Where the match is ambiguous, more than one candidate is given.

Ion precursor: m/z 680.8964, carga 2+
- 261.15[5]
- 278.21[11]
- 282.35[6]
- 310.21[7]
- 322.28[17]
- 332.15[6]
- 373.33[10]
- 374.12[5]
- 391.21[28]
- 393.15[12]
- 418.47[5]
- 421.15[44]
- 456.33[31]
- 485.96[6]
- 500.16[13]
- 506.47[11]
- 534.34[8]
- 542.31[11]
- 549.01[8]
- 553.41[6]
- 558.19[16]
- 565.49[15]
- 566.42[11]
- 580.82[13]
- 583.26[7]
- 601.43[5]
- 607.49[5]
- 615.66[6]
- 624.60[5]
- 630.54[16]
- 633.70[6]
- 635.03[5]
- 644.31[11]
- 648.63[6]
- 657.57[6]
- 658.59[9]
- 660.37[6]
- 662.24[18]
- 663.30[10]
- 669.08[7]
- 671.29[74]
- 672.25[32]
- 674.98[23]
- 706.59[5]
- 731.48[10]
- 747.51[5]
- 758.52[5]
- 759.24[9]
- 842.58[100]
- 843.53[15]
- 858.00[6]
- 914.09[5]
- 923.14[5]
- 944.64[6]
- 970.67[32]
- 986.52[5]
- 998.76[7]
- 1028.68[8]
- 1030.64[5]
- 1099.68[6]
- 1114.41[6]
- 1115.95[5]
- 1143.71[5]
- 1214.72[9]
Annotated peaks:
* 418.47 = y4
* 630.54 = y6
* 842.58 = y8
* 970.67 = y9
* 485.96 = y9(2+)
* 278.21 = b2
* 391.21 = b3
* 731.48 = b6
* 1030.64 = b9
* 1143.71 = b10
* 1214.72 = b11
* 261.15 = b2-NH3
* 373.33 = b3-H2O or y7(2+)
* 843.53 = y8+i
Assignment: YNIKPDLVSLAK 99%
PTMs: none | Theoretical neutral mass: 1359.7762 Da | Precursor mass error: +1.5 ppm | Share of listed intensity explained: 31% | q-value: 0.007 | Precursor neutral mass: 1359.778 Da

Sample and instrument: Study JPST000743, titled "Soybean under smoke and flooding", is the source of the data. Experimental condition: organism: Glycine max. The protease here was trypsin. Instrument for these spectra: LTQ Orbitrap. Fragment m/z values are accurate only to about 0.5.